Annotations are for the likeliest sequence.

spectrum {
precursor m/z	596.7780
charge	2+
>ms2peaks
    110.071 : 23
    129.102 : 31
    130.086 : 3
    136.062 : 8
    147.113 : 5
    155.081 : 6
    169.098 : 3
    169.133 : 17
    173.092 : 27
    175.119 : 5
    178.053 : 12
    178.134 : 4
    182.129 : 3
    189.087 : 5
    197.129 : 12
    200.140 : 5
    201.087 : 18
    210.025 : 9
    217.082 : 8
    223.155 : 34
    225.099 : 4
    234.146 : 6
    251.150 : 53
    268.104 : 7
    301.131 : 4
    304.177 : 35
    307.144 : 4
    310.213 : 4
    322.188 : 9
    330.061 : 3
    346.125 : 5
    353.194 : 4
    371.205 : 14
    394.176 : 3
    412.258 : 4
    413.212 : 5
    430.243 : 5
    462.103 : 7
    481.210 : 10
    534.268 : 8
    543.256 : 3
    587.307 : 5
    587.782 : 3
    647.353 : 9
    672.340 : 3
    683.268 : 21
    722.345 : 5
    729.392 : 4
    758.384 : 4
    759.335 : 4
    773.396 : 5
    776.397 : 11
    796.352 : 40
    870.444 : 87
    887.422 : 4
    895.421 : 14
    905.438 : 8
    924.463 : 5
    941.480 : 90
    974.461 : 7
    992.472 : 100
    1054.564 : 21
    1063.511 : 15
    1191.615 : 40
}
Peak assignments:
- immonium H, 110.07
- y1-H2O, 129.10
- y1-NH3, 130.09
- y1, 147.11
- a2, 173.09
- b2, 201.09
- y2, 234.15
- internal-ESE, 346.13
- y3-H2O, 353.19
- y3, 371.21
- y4, 534.27
- internal-ELYH, 543.26
- y5, 647.35
- y6-H2O, 758.38
- y6, 776.40
- y7-H2O, 887.42
- y7, 905.44
- y8-H2O, 974.46
- y8, 992.47
Possible peptides:
1) AESEELYHSK | 0.99
Modifications: none
Molecular formula: C51H77N13O20
Explained intensity: 31%
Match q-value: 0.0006
From protein: Keratin, type II cytoskeletal 2 epidermal (Krt2, Q3TTY5)
Organism: Mus musculus

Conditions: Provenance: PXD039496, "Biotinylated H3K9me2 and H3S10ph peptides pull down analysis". Sample species: Mus musculus. The sample was digested using trypsin. MS/MS acquired on Orbitrap Fusion Lumos. Fragment m/z values are singly charged equivalents where a charge could be assigned, and as recorded otherwise.